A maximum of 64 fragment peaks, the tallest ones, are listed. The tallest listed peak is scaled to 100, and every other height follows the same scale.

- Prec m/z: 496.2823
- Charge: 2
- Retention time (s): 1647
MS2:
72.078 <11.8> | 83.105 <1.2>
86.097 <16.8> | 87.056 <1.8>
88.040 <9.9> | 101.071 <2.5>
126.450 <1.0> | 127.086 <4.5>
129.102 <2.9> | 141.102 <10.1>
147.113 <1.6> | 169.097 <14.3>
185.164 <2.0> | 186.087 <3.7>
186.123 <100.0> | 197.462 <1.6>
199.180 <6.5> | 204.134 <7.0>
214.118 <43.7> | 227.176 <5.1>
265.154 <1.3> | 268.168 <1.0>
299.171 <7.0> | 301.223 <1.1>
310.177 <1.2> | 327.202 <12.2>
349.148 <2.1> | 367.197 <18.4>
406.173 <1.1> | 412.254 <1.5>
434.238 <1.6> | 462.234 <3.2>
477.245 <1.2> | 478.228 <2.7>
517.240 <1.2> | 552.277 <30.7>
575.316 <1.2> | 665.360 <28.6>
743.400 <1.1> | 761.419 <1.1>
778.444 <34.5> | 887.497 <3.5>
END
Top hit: NVIIGQYGK
How sure: 99%
Other possibilities: none in contention
Modifications: none
Formula: C45H74N12O13
Calculated monoisotopic mass: 990.5498 Da
Mass error: +0.2 ppm
Share of listed intensity explained: 83%
From protein: Glucose-6-phosphate 1-dehydrogenase (SMACR_04606, A0A8S8ZYY3)
Species: Sordaria macrospora
Order taken from the database: N1-V2, G5-Q6
Peak assignments:
- 147.113: y1
- 204.134: y2
- 367.197: y3
- 552.277: y5
- 665.360: y6
- 778.444: y7
- 214.118: b2
- 327.202: b3
- 129.102: y1-18
- 477.245: y4-18
- 478.228: y4-17
- 761.419: y7-17
- 310.177: b3-17
- 87.056: a1
- 186.123: a2
- 186.087: int(GQ)
- 199.180: int(II-28)
- 227.176: int(II)
- 299.171: int(IGQ)
- 349.148: int(GQY)
- 406.173: int(GQYG)
- 412.254: int(IIGQ)
- 462.234: int(IGQY)
- 86.097: immonium L/I
- 101.071: immonium Q

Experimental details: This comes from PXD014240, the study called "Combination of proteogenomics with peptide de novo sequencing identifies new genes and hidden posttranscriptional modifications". Species sampled: Sordaria macrospora. The proteins had been digested by trypsin.